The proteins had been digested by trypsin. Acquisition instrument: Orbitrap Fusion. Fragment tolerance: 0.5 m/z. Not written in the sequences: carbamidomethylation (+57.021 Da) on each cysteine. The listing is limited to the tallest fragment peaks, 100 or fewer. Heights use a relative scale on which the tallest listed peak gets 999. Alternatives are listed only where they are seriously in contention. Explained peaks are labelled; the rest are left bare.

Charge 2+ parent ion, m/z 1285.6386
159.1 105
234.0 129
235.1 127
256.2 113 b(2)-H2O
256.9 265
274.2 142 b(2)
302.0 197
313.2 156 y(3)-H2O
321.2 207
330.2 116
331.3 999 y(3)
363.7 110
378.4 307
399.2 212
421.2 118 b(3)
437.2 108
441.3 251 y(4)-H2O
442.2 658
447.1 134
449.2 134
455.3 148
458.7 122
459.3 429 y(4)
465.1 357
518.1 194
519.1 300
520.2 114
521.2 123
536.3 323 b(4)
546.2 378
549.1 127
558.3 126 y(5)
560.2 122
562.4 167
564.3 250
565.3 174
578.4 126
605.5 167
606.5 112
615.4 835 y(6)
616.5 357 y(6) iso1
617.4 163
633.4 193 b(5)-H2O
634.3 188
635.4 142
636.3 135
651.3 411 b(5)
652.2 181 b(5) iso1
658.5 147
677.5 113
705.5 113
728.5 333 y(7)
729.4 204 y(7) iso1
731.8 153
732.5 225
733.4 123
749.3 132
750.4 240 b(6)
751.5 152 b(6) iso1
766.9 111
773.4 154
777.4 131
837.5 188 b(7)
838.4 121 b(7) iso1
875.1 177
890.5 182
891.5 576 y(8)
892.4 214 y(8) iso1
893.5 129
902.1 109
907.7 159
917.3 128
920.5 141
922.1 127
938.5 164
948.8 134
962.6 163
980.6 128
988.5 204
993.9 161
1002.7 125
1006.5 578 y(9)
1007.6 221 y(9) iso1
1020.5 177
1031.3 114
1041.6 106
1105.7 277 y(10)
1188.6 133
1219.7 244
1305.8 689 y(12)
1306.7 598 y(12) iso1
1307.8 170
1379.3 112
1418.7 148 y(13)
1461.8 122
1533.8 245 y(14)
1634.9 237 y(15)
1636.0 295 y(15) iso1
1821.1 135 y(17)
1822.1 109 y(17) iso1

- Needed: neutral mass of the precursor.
  Evaluating 2 × (m/z − 1.00728) gives 2569.263 Da.

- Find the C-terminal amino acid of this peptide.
  K (lysine).

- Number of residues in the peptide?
  23 residues long.

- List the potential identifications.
  WSFDDVSVTDISLVDYIGVQPSK
Estimated confidence: confident, 99%